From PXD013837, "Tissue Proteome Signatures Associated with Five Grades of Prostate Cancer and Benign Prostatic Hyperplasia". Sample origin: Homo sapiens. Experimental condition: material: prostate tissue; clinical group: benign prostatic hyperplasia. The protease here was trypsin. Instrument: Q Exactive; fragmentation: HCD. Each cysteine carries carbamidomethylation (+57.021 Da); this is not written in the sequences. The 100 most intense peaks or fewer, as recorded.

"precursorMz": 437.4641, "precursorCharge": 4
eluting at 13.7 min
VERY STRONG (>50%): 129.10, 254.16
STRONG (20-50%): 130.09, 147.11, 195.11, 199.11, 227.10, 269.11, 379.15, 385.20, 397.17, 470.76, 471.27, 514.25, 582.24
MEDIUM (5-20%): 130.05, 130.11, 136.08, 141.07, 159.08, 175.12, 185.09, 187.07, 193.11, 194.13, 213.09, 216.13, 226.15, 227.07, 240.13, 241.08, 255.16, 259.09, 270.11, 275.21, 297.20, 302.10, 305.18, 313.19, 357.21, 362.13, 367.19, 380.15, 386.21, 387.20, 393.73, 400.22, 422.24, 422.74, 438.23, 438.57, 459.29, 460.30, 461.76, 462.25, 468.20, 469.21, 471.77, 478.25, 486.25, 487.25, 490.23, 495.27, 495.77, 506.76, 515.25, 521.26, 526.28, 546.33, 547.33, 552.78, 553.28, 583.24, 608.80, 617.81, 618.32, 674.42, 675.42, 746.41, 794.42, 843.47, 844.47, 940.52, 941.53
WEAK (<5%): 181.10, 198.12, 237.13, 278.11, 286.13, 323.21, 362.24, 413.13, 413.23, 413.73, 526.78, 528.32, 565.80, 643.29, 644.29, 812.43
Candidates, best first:
1. RPMEEDGEEKSPSKK	99%
Calculated monoisotopic mass: 1745.8254 Da | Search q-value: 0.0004 | Residues whose order the peaks leave open: R1-P2, G7-E9
Fragment assignments: y1-H2O 129.10, y1-NH3 130.09, y1-H2O isotope 130.11, y1 147.11, b2-NH3 237.13, b2 254.16, b2 isotope 255.16, y2 275.21, internal-EDG 302.10, internal-KSP 313.19, a3 357.21, y3 362.24, b3-H2O 367.19, b3 385.20, b3 isotope 386.21, internal-KSPS 400.22, y4 459.29, y4 isotope 460.30, a4 486.25, a4 isotope 487.25, y9(2+) 495.27, b4 514.25, y5-H2O 528.32, y5 546.33, y5 isotope 547.33, y10(2+) 552.78, b5 643.29, y6 674.42, y6 isotope 675.42